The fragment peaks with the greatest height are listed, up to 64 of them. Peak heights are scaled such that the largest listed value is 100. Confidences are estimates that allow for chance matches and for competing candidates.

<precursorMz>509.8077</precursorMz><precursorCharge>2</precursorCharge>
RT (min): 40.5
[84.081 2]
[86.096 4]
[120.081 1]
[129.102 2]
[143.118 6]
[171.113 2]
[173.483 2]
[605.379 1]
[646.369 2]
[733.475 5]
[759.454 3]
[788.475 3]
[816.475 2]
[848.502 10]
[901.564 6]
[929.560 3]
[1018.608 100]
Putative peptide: AVDKRVFIA
Conf.: confident, 99%
Modifications: none; Bond coverage: 5 of 8; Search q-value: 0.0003; Taxon: Homo sapiens; Observed mass: 1017.601 Da
Interpreted peaks: 84.08 is immonium K-NH3 | 86.10 is immonium L/I | 120.08 is immonium F | 143.12 is a(2) | 171.11 is b(2) | 605.38 is y(5) | 733.48 is y(6) | 788.48 is a(7) | 816.48 is b(7) | 848.50 is y(7) | 901.56 is a(8) | 929.56 is b(8) | 1018.61 is prec

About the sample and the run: The specimen is from Homo sapiens. Recorded for this sample: run type: fraction series; strain: SK-N-MC expressing HLA-A*02:01; material: cells; health: Ewing sarcoma; treatment: untreated; extract: HLA class I peptides (bb7.2 immunoprecipitation); fraction: 7. These are peptides measured without any protease digest. Recorded on Orbitrap Fusion.